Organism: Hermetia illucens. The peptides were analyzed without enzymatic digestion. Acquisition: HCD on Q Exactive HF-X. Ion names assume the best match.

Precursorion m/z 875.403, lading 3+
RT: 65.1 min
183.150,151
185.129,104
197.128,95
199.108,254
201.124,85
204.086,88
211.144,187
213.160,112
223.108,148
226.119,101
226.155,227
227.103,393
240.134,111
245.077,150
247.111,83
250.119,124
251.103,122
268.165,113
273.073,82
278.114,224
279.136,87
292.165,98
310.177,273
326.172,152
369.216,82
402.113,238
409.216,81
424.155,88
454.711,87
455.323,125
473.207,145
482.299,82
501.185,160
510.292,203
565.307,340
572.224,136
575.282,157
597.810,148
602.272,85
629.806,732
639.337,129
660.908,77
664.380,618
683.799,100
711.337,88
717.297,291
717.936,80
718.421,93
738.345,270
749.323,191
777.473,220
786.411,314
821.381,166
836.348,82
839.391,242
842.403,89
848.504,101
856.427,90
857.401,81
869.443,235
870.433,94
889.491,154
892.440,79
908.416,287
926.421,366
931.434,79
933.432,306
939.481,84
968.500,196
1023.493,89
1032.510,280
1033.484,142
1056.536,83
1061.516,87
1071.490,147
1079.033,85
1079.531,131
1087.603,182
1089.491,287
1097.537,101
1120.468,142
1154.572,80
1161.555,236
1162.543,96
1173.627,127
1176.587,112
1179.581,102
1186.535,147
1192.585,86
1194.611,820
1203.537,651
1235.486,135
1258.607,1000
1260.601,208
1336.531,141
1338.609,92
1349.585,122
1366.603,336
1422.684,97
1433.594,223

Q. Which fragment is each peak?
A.
m/z 226.155: b2
m/z 279.136: b5-H2O++
m/z 292.165: y2-H2O
m/z 310.177: y2
m/z 326.172: int. PEV
m/z 424.155: int. M[Oxidation]FE
m/z 454.711: b8-H2O++
m/z 473.207: int. PEVM[Oxidation]
m/z 510.292: y4
m/z 575.282: b5
m/z 597.810: y10-CH4SO++
m/z 602.272: b10++
m/z 629.806: y10++
m/z 639.337: y5
m/z 683.799: b11++
m/z 711.337: y11++
m/z 738.345: b6
m/z 749.323: int. PEVM[Oxidation]FE
m/z 786.411: y6
m/z 821.381: b7-H2O
m/z 839.391: b7
m/z 869.443: y7-CH4SO
m/z 908.416: b8-H2O
m/z 926.421: b8
m/z 933.432: y7
m/z 1032.510: y8
m/z 1071.490: b9-H2O
m/z 1089.491: b9
m/z 1161.555: y9
m/z 1194.611: y10-CH4SO
m/z 1203.537: b10
m/z 1258.607: y10
m/z 1338.609: a11
m/z 1349.585: b11-NH3
m/z 1366.603: b11

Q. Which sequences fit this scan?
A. KPDSFYTSYNYPEVM[Oxidation]FESIYK
Confidence in the match: 0.99
Other possibilities: -

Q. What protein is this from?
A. Uncharacterized protein (HERILL_LOCUS4192, A0A7R8UJC0), residues 1079 to 1099.